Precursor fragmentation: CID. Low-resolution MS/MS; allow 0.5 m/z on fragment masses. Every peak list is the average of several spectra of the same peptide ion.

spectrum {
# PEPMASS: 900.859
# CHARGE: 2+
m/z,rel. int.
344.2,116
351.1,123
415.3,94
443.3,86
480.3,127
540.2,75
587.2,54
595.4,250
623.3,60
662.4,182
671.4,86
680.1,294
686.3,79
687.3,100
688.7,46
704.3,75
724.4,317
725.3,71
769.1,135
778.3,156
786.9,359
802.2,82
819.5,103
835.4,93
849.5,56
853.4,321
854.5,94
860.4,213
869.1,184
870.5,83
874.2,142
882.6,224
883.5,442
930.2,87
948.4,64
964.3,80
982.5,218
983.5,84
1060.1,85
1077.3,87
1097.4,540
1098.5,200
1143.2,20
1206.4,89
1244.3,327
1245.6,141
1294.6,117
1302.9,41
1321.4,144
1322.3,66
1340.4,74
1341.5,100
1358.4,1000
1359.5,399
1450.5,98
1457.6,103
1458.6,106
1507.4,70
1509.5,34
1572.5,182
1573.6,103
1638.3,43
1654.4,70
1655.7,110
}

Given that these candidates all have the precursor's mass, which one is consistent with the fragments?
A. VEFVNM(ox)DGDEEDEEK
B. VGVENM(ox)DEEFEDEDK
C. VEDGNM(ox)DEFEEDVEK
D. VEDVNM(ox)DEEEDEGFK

Answer: D

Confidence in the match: very high
Annotated peaks: y3 351.1; y4 480.3; y5 595.4; y6 724.4; y7 853.4; y8 982.5; y9 1097.4; y10 1244.3; y11 1358.4; y11++ 680.1; y12 1457.6; y13 1572.5; y13++ 786.9; b3 344.2; b4 443.3; b6 704.3; b7 819.5; b8 948.4; b9 1077.3; b10 1206.4; b11 1321.4; b12 1450.5; b13 1507.4; b14 1654.4; y7-H2O 835.4; y8-H2O 964.3; y11-H2O 1340.4; y11-NH3 1341.5; b5-NH3 540.2; b6-H2O 686.3; b6-NH3 687.3; b7-NH3 802.2; b8-H2O 930.2; a4 415.3; y6 13C 725.3; y7 13C 854.5; y8 13C 983.5; y9 13C 1098.5; b11 13C 1322.3; y11 13C 1359.5; y12 13C 1458.6; y13 13C 1573.6